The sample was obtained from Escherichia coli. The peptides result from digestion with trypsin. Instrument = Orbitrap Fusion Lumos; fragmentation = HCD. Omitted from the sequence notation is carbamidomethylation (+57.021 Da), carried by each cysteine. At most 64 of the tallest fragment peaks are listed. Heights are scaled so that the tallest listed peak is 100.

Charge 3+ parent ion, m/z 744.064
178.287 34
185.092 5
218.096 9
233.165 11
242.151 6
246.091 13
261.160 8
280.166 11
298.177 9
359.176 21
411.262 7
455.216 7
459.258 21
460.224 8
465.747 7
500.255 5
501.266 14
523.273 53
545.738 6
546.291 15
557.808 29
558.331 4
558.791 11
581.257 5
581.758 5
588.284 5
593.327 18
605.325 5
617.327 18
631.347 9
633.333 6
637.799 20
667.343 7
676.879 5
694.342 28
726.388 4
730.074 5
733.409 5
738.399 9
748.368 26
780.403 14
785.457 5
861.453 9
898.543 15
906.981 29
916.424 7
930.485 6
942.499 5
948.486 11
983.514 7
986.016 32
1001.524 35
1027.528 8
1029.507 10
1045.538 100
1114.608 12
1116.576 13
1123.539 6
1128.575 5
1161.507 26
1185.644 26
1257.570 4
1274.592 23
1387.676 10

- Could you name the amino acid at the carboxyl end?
  Lysine (K).

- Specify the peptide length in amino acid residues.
  The peptide has 21 residues.

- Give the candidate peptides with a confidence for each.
  QLIWQGFGALAPSLMASPSQK
ID confidence: 98%
Alternative assignments: none in contention

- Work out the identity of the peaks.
  internal-PS = 185.09, b2 = 242.15, internal-PSL-H2O = 280.17, internal-PSL = 298.18, y4 = 459.26, internal-PSLMA = 500.26, y10²⁺ = 523.27, y5 = 546.29, y11²⁺ = 558.79, y6 = 617.33, y7 = 748.37, y8 = 861.45, b8 = 930.49, y9 = 948.49, b9-H2O = 983.51, y19-H2O²⁺ = 986.02, b9 = 1001.52, y10-H2O = 1027.53, y10 = 1045.54, b10 = 1114.61, y11 = 1116.58, b11 = 1185.64

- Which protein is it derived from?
  Transcriptional repressor PaaX (paaX, P76086), residues 129 to 149.

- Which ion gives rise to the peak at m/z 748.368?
  Peak m/z 748.368 -> y7: the last 7 residues (MASPSQK), charge 1+.